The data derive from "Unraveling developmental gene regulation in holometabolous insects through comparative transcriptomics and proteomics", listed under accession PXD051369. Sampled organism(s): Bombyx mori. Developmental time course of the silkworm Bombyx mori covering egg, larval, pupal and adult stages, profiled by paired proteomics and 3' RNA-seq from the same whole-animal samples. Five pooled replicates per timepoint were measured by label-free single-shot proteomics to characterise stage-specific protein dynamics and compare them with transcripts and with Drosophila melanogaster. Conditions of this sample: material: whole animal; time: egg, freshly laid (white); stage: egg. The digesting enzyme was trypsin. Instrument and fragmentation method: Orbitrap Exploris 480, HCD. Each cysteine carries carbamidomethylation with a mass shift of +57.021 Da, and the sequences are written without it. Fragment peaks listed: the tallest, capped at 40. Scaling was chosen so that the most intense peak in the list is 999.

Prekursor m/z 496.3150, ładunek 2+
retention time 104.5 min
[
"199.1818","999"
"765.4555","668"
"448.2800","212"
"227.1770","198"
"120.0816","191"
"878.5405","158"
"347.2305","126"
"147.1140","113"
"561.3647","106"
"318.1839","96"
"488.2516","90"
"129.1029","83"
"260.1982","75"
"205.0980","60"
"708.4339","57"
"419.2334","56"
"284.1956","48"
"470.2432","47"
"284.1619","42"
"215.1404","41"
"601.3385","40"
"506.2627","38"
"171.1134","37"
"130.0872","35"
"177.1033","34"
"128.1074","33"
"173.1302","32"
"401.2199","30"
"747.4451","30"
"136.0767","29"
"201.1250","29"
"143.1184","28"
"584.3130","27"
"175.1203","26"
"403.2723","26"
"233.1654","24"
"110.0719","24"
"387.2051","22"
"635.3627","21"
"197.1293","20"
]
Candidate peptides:
- LLGFITSLK (confidence 99%)
Elemental formula: C48H82N10O12 | Monoisotopic mass: 990.6114 Da | Share of listed intensity explained: 87% | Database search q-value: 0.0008 | Protein: Uncharacterized protein (A0A8R1WG48) | Species: Bombyx mori | Order not shown by the fragments: none
Peaks accounted for:
a2: 199.1818
y7: 765.4555
y4: 448.2800
b2: 227.1770
Imm-F: 120.0816
y8: 878.5405
y3: 347.2305
y1: 147.1140
y5: 561.3647
int LGF: 318.1839
y1-H2O: 129.1029
y2: 260.1982
int GF: 205.0980
y6: 708.4339
int GFIT: 419.2334
b3: 284.1956
int IT: 215.1404
int LG: 171.1134
y1-NH3: 130.0872
int GF-CO: 177.1033
int SL-CO: 173.1302
y7-H2O: 747.4451
int SL: 201.1250
int LG-CO: 143.1184
int IT-H2O: 197.1293